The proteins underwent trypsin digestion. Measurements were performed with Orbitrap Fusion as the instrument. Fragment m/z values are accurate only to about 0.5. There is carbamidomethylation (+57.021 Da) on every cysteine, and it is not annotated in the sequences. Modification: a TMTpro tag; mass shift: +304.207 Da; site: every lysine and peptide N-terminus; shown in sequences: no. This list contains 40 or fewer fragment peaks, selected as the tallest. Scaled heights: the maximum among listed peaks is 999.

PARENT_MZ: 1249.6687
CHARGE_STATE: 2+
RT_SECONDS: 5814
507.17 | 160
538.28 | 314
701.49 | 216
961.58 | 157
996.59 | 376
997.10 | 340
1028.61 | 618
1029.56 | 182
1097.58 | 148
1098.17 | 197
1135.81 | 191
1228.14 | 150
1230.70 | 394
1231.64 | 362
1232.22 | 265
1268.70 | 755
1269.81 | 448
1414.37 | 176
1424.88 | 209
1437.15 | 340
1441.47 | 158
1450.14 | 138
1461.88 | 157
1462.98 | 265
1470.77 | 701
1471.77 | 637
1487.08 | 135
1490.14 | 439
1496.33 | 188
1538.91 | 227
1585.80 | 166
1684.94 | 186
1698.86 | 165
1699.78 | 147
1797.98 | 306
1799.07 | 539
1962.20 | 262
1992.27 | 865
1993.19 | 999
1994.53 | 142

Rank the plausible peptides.
* TTPPVLDSDGSYFLYSK (prob. 0.99)

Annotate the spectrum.
507.17 = b2, 538.28 = y2, 701.49 = y3 or b4, 961.58 = y5, 996.59 = y15(2+), 1028.61 = b7, 1029.56 = b7 13C, 1097.58 = b8-H2O, 1230.70 = b9, 1231.64 = b9 13C, 1268.70 = y8, 1269.81 = y8 13C, 1470.77 = y10, 1471.77 = y10 13C, 1585.80 = y11, 1684.94 = b13, 1698.86 = y12, 1699.78 = y12 13C, 1797.98 = y13, 1992.27 = y15, 1993.19 = y15 13C

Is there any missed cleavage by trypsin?
No site was missed.

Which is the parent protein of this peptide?
Ig-like domain-containing protein (F7HL06), residues 310 to 326; it is shared, with other genes numbering 6.

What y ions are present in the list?
y2, y5, y8, y10, y11, y12, y13 and y15.